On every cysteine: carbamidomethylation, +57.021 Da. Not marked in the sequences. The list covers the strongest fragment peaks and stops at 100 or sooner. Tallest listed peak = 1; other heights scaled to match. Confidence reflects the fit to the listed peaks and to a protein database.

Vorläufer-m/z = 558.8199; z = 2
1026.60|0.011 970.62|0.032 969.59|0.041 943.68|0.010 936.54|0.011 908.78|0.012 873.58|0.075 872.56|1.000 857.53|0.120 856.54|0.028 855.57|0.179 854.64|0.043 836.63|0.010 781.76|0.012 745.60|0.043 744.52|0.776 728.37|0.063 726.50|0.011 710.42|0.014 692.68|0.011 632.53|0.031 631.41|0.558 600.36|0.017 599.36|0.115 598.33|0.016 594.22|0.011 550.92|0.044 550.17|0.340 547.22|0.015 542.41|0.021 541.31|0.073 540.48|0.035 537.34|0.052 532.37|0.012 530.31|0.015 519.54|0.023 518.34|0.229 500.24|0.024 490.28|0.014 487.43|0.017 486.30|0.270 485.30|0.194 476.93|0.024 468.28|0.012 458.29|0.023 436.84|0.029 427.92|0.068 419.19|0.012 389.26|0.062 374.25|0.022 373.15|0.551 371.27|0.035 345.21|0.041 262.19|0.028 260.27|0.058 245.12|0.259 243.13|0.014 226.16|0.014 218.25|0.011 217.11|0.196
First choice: [+26.0157]-FAQLLEEIK (fair, 80%); else another sequence or form (speculative, 20%)
Measured neutral mass: 1115.625 Da
Interpreted peaks: 260.27 y2, 389.26 y3, 518.34 y4, 631.41 y5, 744.52 y6, 872.56 y7, 436.84 y7^2, 245.12 b2, 373.15 b3, 486.30 b4, 599.36 b5, 728.37 b6, 857.53 b7, 371.27 y3-18, 500.24 y4-18, 854.64 y7-18, 855.57 y7-17, 217.11 a2, 345.21 a3, 458.29 a4, 550.17 precursor-18^2, 374.25 b3 iso1, 487.43 b4 iso1, 519.54 y4 iso1, 600.36 b5 iso1, 632.53 y5 iso1, 745.60 y6 iso1, 856.54 y7-17 iso1, 873.58 y7 iso1

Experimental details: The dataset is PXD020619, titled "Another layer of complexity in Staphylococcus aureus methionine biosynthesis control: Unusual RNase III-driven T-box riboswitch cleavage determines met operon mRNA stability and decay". organism=Staphylococcus aureus subsp. aureus str. Newman. Digestion enzyme: trypsin. Precursors were fragmented using CID. Fragments were measured at unit resolution, so match them within 0.5 m/z.